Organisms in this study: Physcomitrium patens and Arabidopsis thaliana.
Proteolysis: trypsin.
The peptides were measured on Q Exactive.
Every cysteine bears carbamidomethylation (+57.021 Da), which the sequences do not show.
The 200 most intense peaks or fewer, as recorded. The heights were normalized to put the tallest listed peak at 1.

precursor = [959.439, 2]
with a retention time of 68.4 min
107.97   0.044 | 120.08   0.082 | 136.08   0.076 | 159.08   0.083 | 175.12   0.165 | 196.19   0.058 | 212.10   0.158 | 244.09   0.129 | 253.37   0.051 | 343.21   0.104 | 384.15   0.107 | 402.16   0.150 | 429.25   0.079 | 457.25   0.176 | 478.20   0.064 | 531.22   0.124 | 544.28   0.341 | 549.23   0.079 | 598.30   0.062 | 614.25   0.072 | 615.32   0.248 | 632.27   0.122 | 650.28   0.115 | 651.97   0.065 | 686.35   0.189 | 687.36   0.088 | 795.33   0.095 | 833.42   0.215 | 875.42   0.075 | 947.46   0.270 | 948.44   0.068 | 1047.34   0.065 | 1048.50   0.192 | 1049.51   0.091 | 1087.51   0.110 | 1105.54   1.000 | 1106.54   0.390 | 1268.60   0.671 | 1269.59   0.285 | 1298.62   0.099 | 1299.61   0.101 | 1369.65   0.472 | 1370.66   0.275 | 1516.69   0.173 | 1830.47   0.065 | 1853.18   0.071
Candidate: GTAGDFTYGTNFAASGGPAR
Est. probability: 99%
Lower-ranked matches: none
Modified residues: none | Elemental formula: C83H120N24O29 | Intensity explained: 87% | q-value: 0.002 | Observed mass: 1916.863 Da | Residues whose order the peaks leave open: G1-T2, A3-D5, P18-A19
Assignments: 120.08 is Imm-F; 136.08 is Imm-Y; 159.08 is b2; 175.12 is y1; 212.10 is b3-H2O; 244.09 is AGD internal; 343.21 is y3; 384.15 is b5-H2O; 402.16 is b5; 457.25 is y5; 531.22 is b6-H2O; 544.28 is y6; 549.23 is b6; 615.32 is y7; 632.27 is b7-H2O; 650.28 is b7; 686.35 is y8; 687.36 is y8 13C; 795.33 is b8-H2O; 833.42 is y9; 947.46 is y10; 1048.50 is y11; 1049.51 is y11 13C; 1087.51 is y12-H2O; 1105.54 is y12; 1106.54 is y12 13C; 1268.60 is y13; 1269.59 is y13 13C; 1369.65 is y14; 1370.66 is y14 13C; 1516.69 is y15